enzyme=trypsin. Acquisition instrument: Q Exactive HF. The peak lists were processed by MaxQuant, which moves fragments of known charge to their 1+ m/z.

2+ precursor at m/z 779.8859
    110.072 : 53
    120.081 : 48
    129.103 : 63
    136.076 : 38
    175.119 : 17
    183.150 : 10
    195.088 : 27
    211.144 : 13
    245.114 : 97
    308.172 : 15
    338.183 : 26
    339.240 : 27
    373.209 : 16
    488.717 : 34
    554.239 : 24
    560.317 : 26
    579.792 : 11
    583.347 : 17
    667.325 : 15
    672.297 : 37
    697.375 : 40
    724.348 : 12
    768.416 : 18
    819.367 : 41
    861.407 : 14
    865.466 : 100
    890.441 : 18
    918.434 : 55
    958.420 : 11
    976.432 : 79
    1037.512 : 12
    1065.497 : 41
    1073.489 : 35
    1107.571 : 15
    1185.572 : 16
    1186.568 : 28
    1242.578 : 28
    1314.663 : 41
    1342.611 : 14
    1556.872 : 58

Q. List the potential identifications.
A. HGLMDIGHDPLKPE (confident, 99%)

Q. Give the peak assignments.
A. immonium H at 110.072, PL-CO internal at 183.150, b2 at 195.088, PL internal at 211.144, y2 at 245.114, b3 at 308.172, PLK internal at 339.240, y3 at 373.209, b9++ at 488.717, b5 at 554.239, y5 at 583.347, b6 at 667.325, b7 at 724.348, b8 at 861.407, b9-H2O at 958.420, b9 at 976.432, b10 at 1073.489, b11 at 1186.568, b12 at 1314.663

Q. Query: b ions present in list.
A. b2, b3, b5, b6, b7, b8, b9, b10, b11 and b12.

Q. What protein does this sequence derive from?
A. DUF3140 domain-containing protein (SRIMR7_38495, A0ABY3ZE10), residues 97 to 110.

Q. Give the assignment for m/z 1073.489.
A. The signal at m/z 1073.489 corresponds to b10, namely the first 10 residues (HGLMDIGHDP), charge 1+.